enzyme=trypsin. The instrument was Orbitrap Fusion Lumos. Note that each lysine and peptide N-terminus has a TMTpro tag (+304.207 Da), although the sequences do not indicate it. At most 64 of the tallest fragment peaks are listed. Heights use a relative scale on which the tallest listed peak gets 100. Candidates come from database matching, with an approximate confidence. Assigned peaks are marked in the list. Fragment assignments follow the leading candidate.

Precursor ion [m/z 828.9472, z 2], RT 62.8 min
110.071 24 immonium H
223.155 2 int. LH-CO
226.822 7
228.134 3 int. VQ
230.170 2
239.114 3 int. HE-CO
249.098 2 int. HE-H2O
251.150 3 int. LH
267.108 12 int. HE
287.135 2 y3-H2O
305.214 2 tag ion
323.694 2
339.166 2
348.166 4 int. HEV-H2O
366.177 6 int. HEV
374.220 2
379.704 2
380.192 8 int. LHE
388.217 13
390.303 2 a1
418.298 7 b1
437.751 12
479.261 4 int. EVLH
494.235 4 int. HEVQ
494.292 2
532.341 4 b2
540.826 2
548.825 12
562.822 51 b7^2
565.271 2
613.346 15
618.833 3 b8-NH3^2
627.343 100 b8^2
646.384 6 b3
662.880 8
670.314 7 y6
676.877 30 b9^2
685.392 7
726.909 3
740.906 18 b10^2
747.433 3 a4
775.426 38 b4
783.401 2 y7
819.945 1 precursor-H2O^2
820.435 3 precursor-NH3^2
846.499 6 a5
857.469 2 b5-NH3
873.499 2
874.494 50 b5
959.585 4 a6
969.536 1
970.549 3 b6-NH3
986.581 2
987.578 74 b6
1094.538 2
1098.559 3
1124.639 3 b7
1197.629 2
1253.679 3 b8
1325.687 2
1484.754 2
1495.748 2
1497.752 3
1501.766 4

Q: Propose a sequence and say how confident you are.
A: LNNEVLHEVQAS (confidence 99%)

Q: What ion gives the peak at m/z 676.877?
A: The annotation at m/z 676.877 is b9^2, which stands for the first 9 residues (LNNEVLHEV), charge 2+.

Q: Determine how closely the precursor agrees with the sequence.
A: The m/z should be 828.9474 in theory, so the error is -0.3 ppm.

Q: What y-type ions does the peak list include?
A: y6 and y7.